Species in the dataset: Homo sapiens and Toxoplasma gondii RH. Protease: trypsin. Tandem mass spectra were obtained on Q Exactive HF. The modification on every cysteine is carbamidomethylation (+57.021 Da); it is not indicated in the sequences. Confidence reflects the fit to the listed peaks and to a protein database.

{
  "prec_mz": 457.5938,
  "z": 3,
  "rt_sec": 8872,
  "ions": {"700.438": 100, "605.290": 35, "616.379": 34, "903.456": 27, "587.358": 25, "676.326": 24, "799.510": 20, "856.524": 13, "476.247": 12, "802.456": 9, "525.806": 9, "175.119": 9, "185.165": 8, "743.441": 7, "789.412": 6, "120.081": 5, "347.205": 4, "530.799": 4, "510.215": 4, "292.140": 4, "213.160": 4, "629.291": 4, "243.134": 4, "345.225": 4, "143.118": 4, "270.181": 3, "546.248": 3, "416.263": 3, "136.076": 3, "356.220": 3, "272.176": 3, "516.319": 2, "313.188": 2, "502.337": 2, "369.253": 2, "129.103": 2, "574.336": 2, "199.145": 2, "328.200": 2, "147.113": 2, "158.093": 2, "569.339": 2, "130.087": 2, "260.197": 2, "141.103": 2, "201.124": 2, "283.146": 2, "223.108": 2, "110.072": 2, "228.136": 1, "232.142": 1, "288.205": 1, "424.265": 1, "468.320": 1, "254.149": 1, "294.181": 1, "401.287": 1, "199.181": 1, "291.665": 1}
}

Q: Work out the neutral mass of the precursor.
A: Multiplying (m/z − 1.00728) by 3 gives a neutral mass of 1369.760 Da.

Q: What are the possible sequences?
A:
1. GLVVVNLAEETAR | 99%

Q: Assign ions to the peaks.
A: 175.119 [y1+], 347.205 [y3+], 476.247 [y4+], 605.290 [y5+], 676.326 [y6+], 789.412 [y7+], 903.456 [y8+], 270.181 [b3+], 369.253 [b4+], 468.320 [b5+], 158.093 [y1-NH3+], 143.118 [a2+], 313.188 [int(VVN)]